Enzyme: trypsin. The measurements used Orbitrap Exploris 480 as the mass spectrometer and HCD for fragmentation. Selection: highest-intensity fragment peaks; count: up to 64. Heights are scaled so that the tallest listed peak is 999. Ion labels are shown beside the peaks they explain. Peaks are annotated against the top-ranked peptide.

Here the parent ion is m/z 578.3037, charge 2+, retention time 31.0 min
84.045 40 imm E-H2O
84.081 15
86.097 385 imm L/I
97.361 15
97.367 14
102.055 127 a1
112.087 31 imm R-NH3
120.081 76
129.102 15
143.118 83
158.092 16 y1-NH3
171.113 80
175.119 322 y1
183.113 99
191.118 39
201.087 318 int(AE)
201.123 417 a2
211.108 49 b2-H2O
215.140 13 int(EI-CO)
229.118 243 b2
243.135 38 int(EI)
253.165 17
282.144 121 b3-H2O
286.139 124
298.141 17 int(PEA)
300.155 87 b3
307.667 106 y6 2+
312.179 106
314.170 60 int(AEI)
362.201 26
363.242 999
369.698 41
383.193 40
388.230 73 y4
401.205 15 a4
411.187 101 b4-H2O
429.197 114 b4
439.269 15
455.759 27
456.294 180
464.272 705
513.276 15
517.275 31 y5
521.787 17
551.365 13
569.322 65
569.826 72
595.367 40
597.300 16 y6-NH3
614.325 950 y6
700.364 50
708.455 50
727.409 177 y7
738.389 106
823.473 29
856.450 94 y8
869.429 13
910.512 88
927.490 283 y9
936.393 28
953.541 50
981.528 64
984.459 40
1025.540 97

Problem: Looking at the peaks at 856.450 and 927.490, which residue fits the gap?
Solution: The separation is 71.040, consistent with alanine (A) at residue mass 71.037.

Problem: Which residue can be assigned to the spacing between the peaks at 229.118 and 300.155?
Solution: The residue mass of alanine (A) is 71.037, which matches the gap of 71.037.

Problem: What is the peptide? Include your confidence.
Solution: {"EVAEIPEAAAR": "99%"}
Another precursor seems to contribute: AVDMPTIDHR, 2+, precursor 577.78. Ions: b2 171.113, b3 286.139, y2 312.179, y6 738.389, y7 869.429, y8 984.459